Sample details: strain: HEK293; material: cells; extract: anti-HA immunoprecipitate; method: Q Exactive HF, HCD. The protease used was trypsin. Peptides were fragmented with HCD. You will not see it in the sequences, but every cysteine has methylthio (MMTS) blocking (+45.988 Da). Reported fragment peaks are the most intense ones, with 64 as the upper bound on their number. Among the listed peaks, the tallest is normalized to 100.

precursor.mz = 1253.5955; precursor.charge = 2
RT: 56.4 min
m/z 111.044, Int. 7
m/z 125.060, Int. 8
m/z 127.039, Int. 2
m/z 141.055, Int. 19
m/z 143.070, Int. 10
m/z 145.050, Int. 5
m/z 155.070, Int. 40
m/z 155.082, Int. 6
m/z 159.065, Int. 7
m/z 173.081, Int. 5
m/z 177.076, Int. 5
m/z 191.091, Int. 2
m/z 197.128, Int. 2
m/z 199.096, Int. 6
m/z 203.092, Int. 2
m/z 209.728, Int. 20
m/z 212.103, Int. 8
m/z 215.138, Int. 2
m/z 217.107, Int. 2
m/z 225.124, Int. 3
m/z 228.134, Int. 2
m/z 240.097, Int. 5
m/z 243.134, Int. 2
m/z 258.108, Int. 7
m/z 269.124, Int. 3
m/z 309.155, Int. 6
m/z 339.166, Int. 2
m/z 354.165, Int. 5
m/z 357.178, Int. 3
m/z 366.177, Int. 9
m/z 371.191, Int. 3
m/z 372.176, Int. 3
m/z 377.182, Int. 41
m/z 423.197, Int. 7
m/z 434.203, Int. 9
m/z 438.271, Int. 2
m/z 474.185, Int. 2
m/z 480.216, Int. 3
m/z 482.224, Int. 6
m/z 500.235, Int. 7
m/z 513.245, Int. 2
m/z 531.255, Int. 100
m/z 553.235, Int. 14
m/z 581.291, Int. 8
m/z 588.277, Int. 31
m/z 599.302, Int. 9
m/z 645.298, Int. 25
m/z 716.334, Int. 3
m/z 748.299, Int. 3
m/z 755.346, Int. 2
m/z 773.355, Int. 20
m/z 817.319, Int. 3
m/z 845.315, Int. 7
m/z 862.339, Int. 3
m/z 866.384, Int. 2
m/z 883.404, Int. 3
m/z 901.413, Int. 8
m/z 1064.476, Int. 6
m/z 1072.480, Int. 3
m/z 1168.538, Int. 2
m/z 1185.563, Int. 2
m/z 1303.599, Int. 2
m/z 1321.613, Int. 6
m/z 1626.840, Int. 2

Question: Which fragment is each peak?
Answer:
mz,ion
377.182,y_4
434.203,y_5
531.255,y_6
588.277,y_7
645.298,y_8
716.334,y_9
773.355,y_10
901.413,y_11
1064.476,y_12
1321.613,y_15
243.134,b_2
372.176,b_3
500.235,b_4
599.302,b_5
748.299,b_6
862.339,b_7
1072.480,b_9
1185.563,b_10
1303.599,y_15-H2O
225.124,b_2-H2O
354.165,b_3-H2O
482.224,b_4-H2O
581.291,b_5-H2O
845.315,b_7-NH3
1168.538,b_10-NH3
215.138,a_2
155.082,int. GP
212.103,int. NP
228.134,int. QV
240.097,int. EQ-H2O
258.108,int. EQ
269.124,int. GGPG
309.155,int. GPGP
339.166,int. EQV-H2O
357.178,int. EQV
366.177,int. PGPGG
371.191,int. LEQ
438.271,int. NPII
474.185,int. CNPI

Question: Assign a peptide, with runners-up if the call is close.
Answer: ELEQVCNPIISGLYQGAGGPGPGGF [high]

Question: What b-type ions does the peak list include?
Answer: b2, b3, b4, b5, b6, b7, b9 and b10.

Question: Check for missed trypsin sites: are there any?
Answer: None.

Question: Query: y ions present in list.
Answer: y4, y5, y6, y7, y8, y9, y10, y11, y12 and y15.